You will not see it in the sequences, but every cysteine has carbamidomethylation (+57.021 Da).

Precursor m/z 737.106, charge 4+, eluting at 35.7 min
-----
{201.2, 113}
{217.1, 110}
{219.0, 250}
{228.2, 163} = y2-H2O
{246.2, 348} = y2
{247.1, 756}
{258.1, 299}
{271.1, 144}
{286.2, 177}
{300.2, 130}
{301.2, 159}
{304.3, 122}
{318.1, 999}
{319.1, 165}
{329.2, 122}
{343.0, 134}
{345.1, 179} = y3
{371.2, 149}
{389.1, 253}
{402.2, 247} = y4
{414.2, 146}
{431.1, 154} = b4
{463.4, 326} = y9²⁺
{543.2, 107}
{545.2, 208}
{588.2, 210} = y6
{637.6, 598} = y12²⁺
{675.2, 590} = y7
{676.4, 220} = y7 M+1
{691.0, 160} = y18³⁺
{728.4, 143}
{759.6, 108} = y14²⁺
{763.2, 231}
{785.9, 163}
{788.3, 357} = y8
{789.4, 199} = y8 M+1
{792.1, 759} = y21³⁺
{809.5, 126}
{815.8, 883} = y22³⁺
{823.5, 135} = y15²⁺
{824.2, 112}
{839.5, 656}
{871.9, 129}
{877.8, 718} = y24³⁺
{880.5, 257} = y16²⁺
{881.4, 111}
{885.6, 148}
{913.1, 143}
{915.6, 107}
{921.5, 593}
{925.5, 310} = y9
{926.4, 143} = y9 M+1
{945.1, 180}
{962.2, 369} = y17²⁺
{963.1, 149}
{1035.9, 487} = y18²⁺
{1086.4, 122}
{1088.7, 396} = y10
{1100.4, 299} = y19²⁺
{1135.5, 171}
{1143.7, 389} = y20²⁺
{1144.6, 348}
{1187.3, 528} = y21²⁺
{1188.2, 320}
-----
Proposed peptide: LAMDAASSEFYNKEDGKYHLSGEGVVK
How sure: 0.99
Close rivals: none
Mods: none
Molecular formula: C129H197N33O44S
Explained intensity: 53%
Bond coverage: 20 of 26
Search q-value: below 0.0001
From protein: Enolase (eno, P37869)
Residues: 239-265
Residues the ladder does not order: L1-M3, E14-D15, G16-K17, G22-E23, V26-K27

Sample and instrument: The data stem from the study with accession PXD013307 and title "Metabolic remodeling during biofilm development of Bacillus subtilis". Material from Bacillus subtilis subsp. subtilis NCIB 3610 = ATCC 6051 = DSM 10 was analysed. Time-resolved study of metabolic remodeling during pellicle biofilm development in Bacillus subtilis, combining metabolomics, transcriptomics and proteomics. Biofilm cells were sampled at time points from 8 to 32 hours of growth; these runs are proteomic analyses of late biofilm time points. Recorded for this sample: strain: NCIB 3610; material: pellicle biofilm cells; time: 32 h. Protease: trypsin. The spectra were recorded with HCD fragmentation. Low-resolution MS/MS; allow 0.5 m/z on fragment masses.